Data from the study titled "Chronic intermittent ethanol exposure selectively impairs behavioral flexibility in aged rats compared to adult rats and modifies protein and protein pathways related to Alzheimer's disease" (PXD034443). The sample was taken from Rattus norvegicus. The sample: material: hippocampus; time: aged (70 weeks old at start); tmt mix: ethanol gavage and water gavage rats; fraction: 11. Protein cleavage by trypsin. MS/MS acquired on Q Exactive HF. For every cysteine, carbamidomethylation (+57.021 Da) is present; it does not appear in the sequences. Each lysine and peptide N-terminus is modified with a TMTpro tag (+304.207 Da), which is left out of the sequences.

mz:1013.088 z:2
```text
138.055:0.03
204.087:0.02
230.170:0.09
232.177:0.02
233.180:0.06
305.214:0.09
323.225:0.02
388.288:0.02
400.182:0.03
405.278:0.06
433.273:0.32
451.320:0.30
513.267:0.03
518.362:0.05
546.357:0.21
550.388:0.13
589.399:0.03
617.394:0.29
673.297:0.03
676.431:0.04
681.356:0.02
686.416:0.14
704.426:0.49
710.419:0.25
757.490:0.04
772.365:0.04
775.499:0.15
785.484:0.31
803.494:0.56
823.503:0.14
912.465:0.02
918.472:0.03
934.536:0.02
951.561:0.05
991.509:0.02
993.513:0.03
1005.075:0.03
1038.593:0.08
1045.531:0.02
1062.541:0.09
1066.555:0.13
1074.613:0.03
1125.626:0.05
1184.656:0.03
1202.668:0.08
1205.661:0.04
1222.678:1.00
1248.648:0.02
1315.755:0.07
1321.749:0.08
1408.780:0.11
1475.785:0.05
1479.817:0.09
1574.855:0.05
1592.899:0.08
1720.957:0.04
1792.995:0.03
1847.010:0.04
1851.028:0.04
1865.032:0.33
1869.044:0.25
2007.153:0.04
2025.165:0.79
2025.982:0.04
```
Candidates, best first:
* QLASVPSSQLCVK, probability 99%
Mods: only the fixed ones
Calculated monoisotopic mass: 2024.1585 Da
Explained intensity: 80%
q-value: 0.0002
Observed mass: 2024.161 Da
Residues the ladder does not order: none
Ion assignments:
y1	451.320
y2	550.388
y3	710.419
y4	823.503
y5	951.561
y6	1038.593
y7	1125.626
y8	1222.678
y9	1321.749
y10	1408.780
y11	1479.817
y12	1592.899
b1	433.273
b2	546.357
b3	617.394
b4	704.426
b5	803.494
b8	1074.613
b9	1202.668
b10	1315.755
b11	1475.785
b12	1574.855
y5-17	934.536
y8-17	1205.661
b4-18	686.416
b5-18	785.484
b9-18	1184.656
a1	405.278
a2	518.362
a3	589.399
a4	676.431
a5	775.499
precursor	2025.165
PSSQ internal	400.182
PSSQL internal	513.267
PSSQLC internal	673.297
intact tag	305.214